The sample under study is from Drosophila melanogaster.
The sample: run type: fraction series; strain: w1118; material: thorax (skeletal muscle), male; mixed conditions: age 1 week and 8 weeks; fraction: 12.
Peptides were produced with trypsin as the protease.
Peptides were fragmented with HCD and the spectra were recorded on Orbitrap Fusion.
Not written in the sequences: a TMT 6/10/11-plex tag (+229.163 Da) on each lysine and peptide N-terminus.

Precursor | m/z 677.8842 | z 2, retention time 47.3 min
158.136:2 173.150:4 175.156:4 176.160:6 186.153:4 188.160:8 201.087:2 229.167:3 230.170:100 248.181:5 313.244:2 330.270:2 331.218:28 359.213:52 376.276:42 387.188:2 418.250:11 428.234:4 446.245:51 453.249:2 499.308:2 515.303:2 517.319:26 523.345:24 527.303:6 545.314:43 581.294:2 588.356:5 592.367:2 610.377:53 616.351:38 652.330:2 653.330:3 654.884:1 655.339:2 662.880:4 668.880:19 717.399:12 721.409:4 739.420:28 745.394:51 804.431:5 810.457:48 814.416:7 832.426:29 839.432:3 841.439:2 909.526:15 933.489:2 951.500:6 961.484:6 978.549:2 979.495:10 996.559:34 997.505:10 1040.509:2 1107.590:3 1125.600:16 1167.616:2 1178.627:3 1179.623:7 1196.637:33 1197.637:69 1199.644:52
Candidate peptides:
  ESVAESFK: 0.99
Mods: only the fixed ones
Explained intensity: 75%
Cleavages seen: 7 of 7
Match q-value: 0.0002
From protein: Microtubule-associated protein futsch (futsch, Q9W596)
Location: 1763-1770
Organism: Drosophila melanogaster
Precursor neutral mass: 1353.754 Da
Residues whose order the peaks leave open: none
Annotation:
- 376.28: y1
- 523.35: y2
- 610.38: y3
- 739.42: y4
- 810.46: y5
- 909.53: y6
- 996.56: y7
- 359.21: b1
- 446.25: b2
- 545.31: b3
- 616.35: b4
- 745.39: b5
- 832.43: b6
- 979.50: b7
- 592.37: y3-H2O
- 721.41: y4-H2O
- 978.55: y7-H2O
- 428.23: b2-H2O
- 527.30: b3-H2O
- 814.42: b6-H2O
- 961.48: b7-H2O
- 331.22: a1
- 418.25: a2
- 517.32: a3
- 588.36: a4
- 717.40: a5
- 804.43: a6
- 951.50: a7
- 668.88: parent-H2O 2+
- 201.09: internal AE
- 387.19: internal SVAE
- 230.17: tag ion